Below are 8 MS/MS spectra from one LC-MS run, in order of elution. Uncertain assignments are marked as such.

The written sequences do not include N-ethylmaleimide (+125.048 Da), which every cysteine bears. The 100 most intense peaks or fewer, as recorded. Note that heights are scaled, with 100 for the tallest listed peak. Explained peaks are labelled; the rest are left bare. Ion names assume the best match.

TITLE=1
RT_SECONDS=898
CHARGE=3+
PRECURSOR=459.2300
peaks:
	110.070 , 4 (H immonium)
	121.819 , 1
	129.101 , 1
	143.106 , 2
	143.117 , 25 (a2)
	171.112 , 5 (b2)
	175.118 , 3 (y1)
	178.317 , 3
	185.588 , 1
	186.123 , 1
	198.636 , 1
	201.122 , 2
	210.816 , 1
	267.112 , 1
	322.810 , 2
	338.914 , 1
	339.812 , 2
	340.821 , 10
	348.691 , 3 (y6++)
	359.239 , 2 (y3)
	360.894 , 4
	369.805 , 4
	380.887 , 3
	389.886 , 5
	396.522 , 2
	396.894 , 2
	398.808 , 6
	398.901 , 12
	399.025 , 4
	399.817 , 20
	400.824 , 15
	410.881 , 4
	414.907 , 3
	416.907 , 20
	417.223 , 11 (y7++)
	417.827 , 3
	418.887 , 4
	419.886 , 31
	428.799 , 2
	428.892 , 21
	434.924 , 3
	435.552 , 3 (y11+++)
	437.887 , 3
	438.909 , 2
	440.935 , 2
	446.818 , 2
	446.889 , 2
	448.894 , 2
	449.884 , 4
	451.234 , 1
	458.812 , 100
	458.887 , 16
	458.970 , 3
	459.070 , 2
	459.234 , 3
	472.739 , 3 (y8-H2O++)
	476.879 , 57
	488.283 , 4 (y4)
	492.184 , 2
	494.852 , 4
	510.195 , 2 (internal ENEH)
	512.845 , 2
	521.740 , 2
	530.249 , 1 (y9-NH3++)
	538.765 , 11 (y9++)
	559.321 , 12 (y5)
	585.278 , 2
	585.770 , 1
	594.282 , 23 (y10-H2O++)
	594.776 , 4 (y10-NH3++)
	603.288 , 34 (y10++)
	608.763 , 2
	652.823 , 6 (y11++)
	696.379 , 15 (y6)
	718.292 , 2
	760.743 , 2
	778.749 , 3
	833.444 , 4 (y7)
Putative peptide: AVENEHHAEALR [95%]
Mods: none | Elemental formula: C57H90N20O20 | Theoretical neutral mass: 1374.6640 Da | Cleavages seen: 9 of 11 | Stretches of unproven order: N4-E5, A10-L11

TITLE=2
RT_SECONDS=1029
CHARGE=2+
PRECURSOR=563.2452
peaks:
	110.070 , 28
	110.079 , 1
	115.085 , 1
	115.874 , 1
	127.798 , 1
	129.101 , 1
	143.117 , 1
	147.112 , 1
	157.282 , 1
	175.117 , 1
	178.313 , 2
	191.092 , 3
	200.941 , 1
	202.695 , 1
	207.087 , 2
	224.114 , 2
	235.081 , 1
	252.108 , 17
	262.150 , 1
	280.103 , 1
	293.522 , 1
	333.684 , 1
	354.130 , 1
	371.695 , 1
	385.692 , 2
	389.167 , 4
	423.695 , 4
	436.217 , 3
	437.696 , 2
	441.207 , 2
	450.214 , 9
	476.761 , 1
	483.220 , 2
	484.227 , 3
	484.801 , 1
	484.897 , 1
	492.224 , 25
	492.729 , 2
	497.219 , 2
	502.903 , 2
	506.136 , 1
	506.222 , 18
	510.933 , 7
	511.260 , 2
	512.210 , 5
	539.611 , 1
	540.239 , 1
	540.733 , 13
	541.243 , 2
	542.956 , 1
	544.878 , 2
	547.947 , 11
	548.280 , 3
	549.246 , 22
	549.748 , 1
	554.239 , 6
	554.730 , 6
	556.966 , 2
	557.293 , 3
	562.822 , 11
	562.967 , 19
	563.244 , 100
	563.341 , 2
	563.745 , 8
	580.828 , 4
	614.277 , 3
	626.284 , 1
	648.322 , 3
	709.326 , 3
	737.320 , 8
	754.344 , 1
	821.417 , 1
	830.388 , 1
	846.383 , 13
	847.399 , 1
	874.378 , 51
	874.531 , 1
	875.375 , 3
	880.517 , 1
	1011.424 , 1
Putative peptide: none found

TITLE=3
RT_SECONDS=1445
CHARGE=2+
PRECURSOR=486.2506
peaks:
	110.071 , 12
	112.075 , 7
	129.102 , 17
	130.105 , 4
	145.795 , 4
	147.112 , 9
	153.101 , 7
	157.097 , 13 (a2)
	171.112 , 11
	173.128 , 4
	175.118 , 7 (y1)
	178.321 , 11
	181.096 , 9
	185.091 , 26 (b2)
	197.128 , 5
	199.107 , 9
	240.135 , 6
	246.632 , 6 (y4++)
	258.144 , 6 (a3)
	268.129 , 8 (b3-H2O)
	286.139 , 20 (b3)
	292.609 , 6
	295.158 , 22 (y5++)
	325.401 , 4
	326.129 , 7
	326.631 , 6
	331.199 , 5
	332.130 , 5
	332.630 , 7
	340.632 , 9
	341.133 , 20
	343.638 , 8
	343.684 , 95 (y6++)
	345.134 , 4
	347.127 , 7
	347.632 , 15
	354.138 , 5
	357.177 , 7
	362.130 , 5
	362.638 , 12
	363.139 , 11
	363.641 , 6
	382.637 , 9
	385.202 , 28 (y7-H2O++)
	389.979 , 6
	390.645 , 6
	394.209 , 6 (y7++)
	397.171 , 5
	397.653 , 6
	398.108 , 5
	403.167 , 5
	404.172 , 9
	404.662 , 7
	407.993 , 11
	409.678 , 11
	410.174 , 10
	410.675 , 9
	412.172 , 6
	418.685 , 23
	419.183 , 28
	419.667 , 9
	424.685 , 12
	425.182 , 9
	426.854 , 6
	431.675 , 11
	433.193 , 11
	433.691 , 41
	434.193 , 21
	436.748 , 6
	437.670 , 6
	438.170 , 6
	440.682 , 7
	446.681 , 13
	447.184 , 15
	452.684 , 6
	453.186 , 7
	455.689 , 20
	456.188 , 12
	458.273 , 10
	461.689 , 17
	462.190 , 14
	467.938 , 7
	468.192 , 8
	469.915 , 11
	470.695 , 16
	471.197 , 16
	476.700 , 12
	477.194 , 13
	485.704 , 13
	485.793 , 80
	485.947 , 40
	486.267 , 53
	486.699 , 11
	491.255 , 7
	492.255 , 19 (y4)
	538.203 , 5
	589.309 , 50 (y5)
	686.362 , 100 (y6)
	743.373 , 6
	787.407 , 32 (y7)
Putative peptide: SPTPPPYGR [70%]

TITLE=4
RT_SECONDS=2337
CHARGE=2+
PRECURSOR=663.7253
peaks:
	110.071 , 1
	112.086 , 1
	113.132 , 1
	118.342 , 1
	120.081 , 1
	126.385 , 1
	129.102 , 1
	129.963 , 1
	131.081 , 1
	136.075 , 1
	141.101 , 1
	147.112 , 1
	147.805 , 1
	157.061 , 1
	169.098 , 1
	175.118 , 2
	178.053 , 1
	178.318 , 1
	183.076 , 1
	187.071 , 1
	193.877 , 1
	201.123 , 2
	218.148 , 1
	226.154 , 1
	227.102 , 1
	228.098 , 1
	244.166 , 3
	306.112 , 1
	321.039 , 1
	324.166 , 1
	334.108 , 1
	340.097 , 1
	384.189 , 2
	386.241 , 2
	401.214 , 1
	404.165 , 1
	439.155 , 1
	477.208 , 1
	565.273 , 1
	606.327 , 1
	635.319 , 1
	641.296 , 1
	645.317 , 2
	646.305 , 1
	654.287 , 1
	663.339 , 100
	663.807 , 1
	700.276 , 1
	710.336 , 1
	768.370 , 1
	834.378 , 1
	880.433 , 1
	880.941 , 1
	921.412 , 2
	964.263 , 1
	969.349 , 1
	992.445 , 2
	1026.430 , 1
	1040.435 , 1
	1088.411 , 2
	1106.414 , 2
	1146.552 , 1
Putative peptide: no peptide assigned

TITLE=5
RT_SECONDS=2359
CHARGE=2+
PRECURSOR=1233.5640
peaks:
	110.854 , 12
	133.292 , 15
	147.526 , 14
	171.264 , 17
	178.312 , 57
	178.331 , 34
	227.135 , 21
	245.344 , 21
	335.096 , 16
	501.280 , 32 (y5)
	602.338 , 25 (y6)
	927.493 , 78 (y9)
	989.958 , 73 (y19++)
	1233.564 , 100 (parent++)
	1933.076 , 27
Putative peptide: AGNSSAPQYASAM(ox)SAEPVETPGTAR [60%]

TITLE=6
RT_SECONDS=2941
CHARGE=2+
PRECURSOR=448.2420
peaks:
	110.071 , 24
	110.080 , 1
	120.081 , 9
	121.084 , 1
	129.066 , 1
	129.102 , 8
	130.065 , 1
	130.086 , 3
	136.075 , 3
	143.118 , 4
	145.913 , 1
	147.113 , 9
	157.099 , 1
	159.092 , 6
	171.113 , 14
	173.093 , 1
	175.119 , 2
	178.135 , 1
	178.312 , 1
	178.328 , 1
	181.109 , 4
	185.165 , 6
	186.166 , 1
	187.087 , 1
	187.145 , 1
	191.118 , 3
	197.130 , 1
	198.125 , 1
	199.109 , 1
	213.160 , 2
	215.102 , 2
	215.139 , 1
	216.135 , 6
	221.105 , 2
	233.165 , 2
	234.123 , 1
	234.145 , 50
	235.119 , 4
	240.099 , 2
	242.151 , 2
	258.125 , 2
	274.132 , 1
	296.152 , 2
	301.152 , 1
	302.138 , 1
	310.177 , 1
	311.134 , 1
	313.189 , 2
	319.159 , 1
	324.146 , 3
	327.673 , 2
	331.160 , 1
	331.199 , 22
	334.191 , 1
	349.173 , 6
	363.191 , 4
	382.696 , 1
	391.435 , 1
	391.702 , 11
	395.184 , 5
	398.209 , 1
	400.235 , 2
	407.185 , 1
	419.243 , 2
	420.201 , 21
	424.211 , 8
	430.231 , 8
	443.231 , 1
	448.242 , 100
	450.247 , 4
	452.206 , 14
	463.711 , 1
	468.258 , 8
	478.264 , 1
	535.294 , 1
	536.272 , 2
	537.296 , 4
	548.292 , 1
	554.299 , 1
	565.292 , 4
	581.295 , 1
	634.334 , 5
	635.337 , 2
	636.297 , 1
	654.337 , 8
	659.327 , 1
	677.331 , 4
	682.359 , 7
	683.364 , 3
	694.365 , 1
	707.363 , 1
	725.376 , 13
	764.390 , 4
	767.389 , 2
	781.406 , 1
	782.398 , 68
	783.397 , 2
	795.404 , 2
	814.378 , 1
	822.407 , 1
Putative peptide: not identified

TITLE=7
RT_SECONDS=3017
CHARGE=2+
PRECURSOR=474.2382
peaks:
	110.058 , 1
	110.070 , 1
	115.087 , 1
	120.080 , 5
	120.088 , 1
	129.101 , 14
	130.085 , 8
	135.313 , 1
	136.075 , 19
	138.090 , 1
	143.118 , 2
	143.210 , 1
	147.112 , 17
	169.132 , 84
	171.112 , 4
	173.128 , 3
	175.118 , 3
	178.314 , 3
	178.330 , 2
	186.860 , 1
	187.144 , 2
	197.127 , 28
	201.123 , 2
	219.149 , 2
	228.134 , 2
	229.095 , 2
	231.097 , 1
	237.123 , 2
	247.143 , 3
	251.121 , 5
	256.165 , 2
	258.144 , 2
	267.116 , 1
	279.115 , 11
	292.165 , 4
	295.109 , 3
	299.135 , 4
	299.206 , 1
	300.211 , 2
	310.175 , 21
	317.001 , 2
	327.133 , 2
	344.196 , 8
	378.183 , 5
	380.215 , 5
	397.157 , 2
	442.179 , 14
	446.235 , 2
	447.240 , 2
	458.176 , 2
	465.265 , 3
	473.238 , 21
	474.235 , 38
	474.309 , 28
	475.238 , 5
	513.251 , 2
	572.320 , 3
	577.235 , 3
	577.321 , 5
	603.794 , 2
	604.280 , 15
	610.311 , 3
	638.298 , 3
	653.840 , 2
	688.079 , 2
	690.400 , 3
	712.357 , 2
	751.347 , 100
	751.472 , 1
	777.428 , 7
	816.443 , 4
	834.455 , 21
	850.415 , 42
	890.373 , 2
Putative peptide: unknown

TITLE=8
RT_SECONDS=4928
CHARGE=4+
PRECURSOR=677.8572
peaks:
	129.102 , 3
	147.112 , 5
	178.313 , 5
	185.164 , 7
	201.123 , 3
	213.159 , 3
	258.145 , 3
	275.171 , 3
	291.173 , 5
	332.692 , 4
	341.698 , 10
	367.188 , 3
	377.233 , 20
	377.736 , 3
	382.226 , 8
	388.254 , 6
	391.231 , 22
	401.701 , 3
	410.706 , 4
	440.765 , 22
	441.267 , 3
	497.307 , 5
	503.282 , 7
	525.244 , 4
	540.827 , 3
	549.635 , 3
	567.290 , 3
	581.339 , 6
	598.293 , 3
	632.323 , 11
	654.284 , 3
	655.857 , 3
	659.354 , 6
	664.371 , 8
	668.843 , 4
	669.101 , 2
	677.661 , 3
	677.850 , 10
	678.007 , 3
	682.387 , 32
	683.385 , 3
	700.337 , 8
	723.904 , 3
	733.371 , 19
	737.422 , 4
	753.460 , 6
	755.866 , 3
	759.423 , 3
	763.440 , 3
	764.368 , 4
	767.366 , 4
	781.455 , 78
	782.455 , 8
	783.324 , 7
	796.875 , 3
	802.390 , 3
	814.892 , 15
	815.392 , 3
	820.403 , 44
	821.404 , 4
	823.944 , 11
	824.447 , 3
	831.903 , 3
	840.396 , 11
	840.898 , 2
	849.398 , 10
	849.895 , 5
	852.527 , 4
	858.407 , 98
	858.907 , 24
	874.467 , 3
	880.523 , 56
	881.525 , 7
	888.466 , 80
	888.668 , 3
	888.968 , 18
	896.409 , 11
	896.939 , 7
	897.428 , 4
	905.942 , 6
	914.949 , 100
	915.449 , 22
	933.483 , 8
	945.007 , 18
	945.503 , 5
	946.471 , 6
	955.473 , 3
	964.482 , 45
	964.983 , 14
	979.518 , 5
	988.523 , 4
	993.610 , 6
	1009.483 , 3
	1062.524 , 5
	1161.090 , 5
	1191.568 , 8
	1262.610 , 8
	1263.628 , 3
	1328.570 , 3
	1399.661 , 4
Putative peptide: no peptide assigned

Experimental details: Organisms in this study: Yarrowia lipolytica and Rhodotorula toruloides. Sample conditions: strain: IFO0880; material: cells; method: label-free data-dependent acquisition, Orbitrap Fusion Lumos. Digestion protease: trypsin. For these spectra the fragmentation method was HCD.